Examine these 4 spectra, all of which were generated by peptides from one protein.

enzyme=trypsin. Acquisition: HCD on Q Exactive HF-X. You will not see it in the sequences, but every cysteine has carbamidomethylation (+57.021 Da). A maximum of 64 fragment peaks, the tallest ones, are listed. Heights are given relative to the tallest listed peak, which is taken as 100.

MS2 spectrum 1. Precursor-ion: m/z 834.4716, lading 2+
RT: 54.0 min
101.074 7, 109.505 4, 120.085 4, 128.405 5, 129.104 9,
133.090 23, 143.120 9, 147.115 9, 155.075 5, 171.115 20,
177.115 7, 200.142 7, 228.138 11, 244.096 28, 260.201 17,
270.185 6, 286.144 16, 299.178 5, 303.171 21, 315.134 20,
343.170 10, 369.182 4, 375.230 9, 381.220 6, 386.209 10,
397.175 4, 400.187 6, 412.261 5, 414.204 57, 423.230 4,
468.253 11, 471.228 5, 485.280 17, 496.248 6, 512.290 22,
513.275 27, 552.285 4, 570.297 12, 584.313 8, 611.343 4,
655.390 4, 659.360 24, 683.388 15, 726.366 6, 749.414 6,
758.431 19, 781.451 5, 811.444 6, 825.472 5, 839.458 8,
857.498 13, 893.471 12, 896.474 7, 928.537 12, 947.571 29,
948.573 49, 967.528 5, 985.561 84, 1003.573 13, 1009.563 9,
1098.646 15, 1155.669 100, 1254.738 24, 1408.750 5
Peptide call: VADQVGIGAVVFHDLK
Chance of being right: 0.99
Lower-ranked matches: n/a
Peak identities: y1 = 147.115, y2 = 260.201, y3 = 375.230, y4 = 512.290, y5 = 659.360, y6 = 758.431, y7 = 857.498, y8 = 928.537, y9 = 985.561, y10 = 1098.646, y11 = 1155.669, y12 = 1254.738, y14 2+ = 749.414, b2 = 171.115, b3 = 286.144, b4 = 414.204, b5 = 513.275, b6 = 570.297, b9 = 811.444, b14 = 1408.750, y1-H2O = 129.104, y13-NH3 2+ = 683.388, b4-NH3 = 397.175, b5-NH3 = 496.248, b6-H2O = 552.285, a2 = 143.120, a4 = 386.209, a5 = 485.280, precursor-H2O 2+ = 825.472, internal QV-CO = 200.142, internal QV = 228.138, internal DQ = 244.096, internal VGI = 270.185, internal GIGA = 299.178, internal ADQ = 315.134, internal DQVG = 400.187, Imm-F = 120.085

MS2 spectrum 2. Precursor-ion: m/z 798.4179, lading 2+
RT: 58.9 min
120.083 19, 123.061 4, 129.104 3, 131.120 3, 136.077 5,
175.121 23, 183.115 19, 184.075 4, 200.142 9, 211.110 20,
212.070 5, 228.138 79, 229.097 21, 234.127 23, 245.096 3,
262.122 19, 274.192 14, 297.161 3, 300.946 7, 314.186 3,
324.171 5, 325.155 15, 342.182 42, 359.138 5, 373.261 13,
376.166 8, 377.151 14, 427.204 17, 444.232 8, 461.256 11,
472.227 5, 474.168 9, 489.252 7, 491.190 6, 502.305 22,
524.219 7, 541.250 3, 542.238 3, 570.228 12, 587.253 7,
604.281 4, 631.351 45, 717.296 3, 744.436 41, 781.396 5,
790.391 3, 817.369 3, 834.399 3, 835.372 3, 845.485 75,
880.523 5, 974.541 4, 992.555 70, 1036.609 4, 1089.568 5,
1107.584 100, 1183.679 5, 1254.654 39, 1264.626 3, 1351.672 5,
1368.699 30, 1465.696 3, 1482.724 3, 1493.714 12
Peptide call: LNNFDFTIEEVVR
Chance of being right: 0.99
Lower-ranked matches: n/a
Peak identities: y1 = 175.121, y2 = 274.192, y3 = 373.261, y4 = 502.305, y5 = 631.351, y6 = 744.436, y7 = 845.485, y8 = 992.555, y9 = 1107.584, y10 = 1254.654, y11 = 1368.699, b2 = 228.138, b3 = 342.182, b4 = 489.252, b5 = 604.281, y8-H2O = 974.541, y9-H2O = 1089.568, y11-NH3 = 1351.672, b2-NH3 = 211.110, b3-H2O = 324.171, b3-NH3 = 325.155, b4-NH3 = 472.227, b5-NH3 = 587.253, b7-NH3 = 835.372, a2 = 200.142, a3 = 314.186, a4 = 461.256, internal NN = 229.097, internal NF-CO = 234.127, internal NF = 262.122, internal NNF = 376.166, internal NFD = 377.151, internal NFDF = 524.219, Imm-F = 120.083

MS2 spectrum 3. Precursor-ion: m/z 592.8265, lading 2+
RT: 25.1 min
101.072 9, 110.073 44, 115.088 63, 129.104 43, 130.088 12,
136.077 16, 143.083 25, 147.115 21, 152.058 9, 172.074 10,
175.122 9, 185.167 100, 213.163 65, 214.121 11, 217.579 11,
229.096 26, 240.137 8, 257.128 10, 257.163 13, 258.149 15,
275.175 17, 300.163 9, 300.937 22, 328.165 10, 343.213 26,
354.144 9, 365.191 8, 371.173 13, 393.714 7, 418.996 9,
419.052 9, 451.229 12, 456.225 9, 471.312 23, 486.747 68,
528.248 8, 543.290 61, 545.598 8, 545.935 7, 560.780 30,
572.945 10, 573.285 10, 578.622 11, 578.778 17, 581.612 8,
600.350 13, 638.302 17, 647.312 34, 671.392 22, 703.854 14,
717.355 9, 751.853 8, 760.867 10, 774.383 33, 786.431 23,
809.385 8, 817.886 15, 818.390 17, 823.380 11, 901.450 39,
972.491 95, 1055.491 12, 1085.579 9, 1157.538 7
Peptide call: VLADDAEKPAR
Chance of being right: 0.99
Lower-ranked matches: n/a
Peak identities: y1 = 175.122, y3 = 343.213, y4 = 471.312, y5 = 600.350, y6 = 671.392, y7 2+ = 393.714, y8 = 901.450, y8 2+ = 451.229, y9 = 972.491, y9 2+ = 486.747, y10 = 1085.579, y10 2+ = 543.290, b2 = 213.163, a2 = 185.167, internal EK-H2O = 240.137, internal EK = 258.149

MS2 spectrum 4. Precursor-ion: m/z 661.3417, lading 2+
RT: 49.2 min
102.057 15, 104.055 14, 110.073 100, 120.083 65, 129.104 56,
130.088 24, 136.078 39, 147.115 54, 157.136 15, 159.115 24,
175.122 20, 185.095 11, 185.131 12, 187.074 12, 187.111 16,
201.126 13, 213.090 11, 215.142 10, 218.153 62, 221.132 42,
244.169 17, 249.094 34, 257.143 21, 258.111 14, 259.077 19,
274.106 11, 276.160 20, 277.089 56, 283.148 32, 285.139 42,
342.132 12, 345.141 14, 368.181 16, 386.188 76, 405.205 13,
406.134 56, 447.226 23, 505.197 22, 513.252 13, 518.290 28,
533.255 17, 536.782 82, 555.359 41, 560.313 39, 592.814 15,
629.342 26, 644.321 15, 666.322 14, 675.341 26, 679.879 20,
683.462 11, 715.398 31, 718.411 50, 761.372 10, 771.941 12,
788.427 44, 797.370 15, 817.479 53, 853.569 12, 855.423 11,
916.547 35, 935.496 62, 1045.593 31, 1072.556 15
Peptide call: M(+15.99)EEVVSILEEK
Chance of being right: 0.99
Lower-ranked matches: n/a
Peak identities: y1 = 147.115, y2 = 276.160, y3 = 405.205, y4 = 518.290, y6 = 718.411, y7 = 817.479, y8 = 916.547, y9 = 1045.593, b2 = 277.089, b3 = 406.134, y1-H2O = 129.104, y1-NH3 = 130.088, b2-CH4SO = 213.090, b2-H2O = 259.077, b3-CH4SO = 342.132, a2 = 249.094, precursor-CH4SO 2+ = 629.342, Imm-E = 102.057, Imm-M = 104.055

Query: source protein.
Arginine--tRNA ligase (argS, A0AAW8RDA5, Carnobacterium divergens).

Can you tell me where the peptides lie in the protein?
MEEVVSILEEK (264-274), VADQVGIGAVVFHDLK (410-425), LNNFDFTIEEVVR (429-441), VLADDAEKPAR (527-537).

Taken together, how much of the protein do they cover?
Out of 563 residues, 51; that is 9%.